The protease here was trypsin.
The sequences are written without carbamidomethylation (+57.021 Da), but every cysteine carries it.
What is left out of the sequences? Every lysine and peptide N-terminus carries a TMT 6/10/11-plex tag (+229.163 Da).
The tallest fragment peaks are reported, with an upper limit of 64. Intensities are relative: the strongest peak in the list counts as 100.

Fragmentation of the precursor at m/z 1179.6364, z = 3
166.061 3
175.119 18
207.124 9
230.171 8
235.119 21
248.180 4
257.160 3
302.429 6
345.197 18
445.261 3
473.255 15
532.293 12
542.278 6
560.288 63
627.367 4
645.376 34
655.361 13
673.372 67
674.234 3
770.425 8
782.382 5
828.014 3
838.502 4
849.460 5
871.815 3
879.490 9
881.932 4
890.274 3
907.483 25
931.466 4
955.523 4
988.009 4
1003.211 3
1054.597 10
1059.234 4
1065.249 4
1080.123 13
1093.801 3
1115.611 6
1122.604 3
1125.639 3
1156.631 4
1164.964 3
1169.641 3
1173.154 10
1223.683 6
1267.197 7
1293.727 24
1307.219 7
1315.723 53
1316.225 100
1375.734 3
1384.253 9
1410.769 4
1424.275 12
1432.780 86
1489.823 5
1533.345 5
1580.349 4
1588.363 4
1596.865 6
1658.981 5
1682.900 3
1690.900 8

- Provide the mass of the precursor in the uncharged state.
  Mass (neutral) 3535.887 Da, computed as (m/z − 1.00728) × 3.

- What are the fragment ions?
  175.119 (y1) | 1054.597 (y12) | 1125.639 (y13) | 1293.727 (y15) | 838.502 (y18++) | 1080.123 (y24++) | 1173.154 (y26++) | 1223.683 (y27++) | 1267.197 (y28++) | 1315.723 (y29++) | 1384.253 (y30++) | 1432.780 (y31++) | 345.197 (b1) | 473.255 (b2) | 560.288 (b3) | 673.372 (b4) | 770.425 (b5) | 907.483 (b6) | 782.382 (b14++) | 881.932 (b16++) | 931.466 (b17++) | 988.009 (b18++) | 1122.604 (b20++) | 1596.865 (b32++) | 257.160 (y2-NH3) | 1658.981 (y18-NH3) | 1307.219 (y29-NH3++) | 1375.734 (y30-NH3++) | 1424.275 (y31-NH3++) | 542.278 (b3-H2O) | 655.361 (b4-H2O) | 445.261 (a2) | 532.293 (a3) | 645.376 (a4) | 879.490 (a6) | 207.124 (internal PH-CO) | 235.119 (internal PH) | 230.171 (intact tag) | 1316.225 (y29++ M+1)

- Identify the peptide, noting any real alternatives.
  - DQSIPHPSTGEGGAAQVLIRPAAPGTGVIAGGAVR, probability 99%

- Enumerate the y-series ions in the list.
  y1, y12, y13, y15, y18, y24, y26, y27, y28, y29, y30 and y31.

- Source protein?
  Small ribosomal subunit protein uS5 (rpsE, Q31L23), residues 93 to 127.